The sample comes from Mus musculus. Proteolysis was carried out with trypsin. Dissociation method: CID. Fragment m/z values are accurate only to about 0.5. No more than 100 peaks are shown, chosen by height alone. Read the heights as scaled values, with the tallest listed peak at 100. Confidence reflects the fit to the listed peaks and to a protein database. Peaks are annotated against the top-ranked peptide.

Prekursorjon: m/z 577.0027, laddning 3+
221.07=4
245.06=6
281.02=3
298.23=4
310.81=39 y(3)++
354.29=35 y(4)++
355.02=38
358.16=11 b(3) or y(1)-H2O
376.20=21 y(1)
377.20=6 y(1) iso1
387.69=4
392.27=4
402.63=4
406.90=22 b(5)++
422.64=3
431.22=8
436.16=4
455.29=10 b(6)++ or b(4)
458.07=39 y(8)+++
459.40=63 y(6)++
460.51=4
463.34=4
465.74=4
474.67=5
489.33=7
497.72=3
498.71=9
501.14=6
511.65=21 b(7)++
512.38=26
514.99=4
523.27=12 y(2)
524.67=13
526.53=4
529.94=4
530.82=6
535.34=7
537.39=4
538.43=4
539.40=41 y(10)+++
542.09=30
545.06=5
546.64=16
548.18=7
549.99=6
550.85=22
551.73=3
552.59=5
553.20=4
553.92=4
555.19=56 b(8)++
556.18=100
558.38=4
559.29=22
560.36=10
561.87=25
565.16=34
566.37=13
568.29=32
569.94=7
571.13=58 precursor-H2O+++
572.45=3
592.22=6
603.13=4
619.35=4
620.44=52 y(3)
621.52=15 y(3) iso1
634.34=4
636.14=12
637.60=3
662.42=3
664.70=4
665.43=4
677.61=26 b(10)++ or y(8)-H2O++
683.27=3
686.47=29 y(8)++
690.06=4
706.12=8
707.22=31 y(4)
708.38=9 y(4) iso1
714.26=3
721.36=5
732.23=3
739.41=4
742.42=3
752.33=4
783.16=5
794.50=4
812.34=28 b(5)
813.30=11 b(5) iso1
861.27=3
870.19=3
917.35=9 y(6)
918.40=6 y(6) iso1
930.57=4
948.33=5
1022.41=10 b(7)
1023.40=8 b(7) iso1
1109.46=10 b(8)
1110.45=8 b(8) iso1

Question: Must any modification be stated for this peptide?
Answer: Reportable modification: yes; acetylation on the N-terminus, a TMT 6/10/11-plex tag on K5 and a TMT 6/10/11-plex tag on K11.

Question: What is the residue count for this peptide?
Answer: The peptide has 11 residues.

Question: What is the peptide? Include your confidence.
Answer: [Acetyl]-ADEPK[TMT6plex]PISPFK[TMT6plex]
How sure: 0.99

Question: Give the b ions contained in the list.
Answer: b5, b7 and b8.

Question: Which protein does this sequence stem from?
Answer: Mitochondrial carnitine/acylcarnitine carrier protein (Slc25a20, Q9Z2Z6), residues 2 to 12.

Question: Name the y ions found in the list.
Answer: y1, y2, y3, y4, y6, y8 and y10.

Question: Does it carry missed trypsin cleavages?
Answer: There are none.